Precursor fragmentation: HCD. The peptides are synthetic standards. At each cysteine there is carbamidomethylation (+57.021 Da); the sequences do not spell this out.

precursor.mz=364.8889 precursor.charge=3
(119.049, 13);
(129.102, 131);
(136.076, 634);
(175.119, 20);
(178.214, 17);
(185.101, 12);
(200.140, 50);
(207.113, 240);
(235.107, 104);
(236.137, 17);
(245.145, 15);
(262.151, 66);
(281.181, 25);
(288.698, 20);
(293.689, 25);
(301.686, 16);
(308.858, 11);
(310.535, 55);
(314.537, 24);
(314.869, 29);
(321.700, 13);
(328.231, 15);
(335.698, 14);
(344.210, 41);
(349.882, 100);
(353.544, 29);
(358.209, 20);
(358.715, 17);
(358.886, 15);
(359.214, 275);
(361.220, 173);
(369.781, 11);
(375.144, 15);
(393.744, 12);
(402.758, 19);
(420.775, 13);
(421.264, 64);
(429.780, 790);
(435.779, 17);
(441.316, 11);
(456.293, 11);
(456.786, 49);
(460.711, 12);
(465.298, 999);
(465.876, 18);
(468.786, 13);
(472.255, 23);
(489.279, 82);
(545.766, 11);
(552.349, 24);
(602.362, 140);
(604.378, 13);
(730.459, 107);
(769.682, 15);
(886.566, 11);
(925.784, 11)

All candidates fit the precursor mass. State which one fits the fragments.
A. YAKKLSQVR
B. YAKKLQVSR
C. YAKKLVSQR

Result: B, YAKKLQVSR.

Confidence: 0.99
Assigned peaks: y8^2+ = 465.30 | y7^2+ = 429.78 | Imm-Y = 136.08 | prec-17^3+ = 359.21 | a2 = 207.11 | y3 = 361.22 | y5 = 602.36 | y6 = 730.46 | b2 = 235.11 | y4 = 489.28 | y2 = 262.15 | y7-17^2+ = 421.26 | y8^3+ = 310.54 | int. AK = 200.14 | y8-17^2+ = 456.79 | b5-18^2+ = 293.69 | y4-17 = 472.26 | y1 = 175.12 | b6-17^2+ = 358.21 | y4-18^2+ = 236.14 | y5^2+ = 301.69 | prec-18^3+ = 358.89 | int. AKK = 328.23 | y4^2+ = 245.15 | y7-18^2+ = 420.78 | b5 = 604.38 | y8-18^2+ = 456.29 | int. AKKL = 441.32